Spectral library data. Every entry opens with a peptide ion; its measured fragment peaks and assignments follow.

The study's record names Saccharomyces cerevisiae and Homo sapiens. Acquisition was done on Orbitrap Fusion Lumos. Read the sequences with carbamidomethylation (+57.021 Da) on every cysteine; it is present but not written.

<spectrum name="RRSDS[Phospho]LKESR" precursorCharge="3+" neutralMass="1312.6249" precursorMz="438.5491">
<mzs>405.891 258.139 400.218 262.152 701.395 129.103 399.888 411.895 175.119 292.649 391.195 222.146 519.290 389.745 477.761 394.215 632.375 397.974 413.239 178.275 368.734 684.370 530.284 468.755 395.888 393.717 266.652 391.883 386.212 249.133 578.810 421.222 373.256 209.138 389.193 394.544 157.109 501.316 272.172 463.764</mzs>
<intensities>100 33 20 18 12 12 11 10 9 8 7 7 7 6 5 4 4 4 4 4 3 3 3 3 3 3 3 3 3 3 3 3 3 3 2 2 2 2 2 2</intensities>
<assignment>"p-H3PO4+++" "b4++" "" "y2" "y6-H3PO4" "" "" "" "y1" "b5-H3PO4++" "y3" "" "y4" "" "b8-H3PO4++" "" "y5" "" "b7-H3PO4++" "" "" "" "y9-H3PO4++" "" "" "" "" "" "" "b4-H2O++" "" "" "" "" "" "" "b2++" "" "" ""</assignment>
</spectrum>
ID confidence: highly likely, 90%
Runners-up: RRS[Phospho]DSLKESR (less likely, 10%)

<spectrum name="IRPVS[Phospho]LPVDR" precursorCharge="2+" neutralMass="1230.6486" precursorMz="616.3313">
<mzs>567.346 864.495 253.167 175.119 576.351 270.193 959.571 129.103 524.800 486.269 567.304 648.421 535.337 599.354 732.382 147.113 589.259 987.312 962.467 244.166 120.081 558.341 246.182 679.416 493.252 668.376 466.314 136.076 661.343 226.119 977.585 432.754</mzs>
<intensities>100 16 12 11 10 8 5 5 5 4 4 3 3 2 2 2 2 2 2 2 2 2 2 2 1 1 1 1 1 1 1 1</intensities>
<assignment>"p-H3PO4++" "y8-H3PO4" "b2-NH3" "y1" "" "b2" "b9-H3PO4" "" "" "y4" "" "b6-H3PO4" "b5-H3PO4" "y5" "" "" "" "" "y8" "" "" "" "" "" "" "y6-H3PO4" "b4" "" "" "" "" "y8-H3PO4++"</assignment>
</spectrum>
ID confidence: almost certain, 99%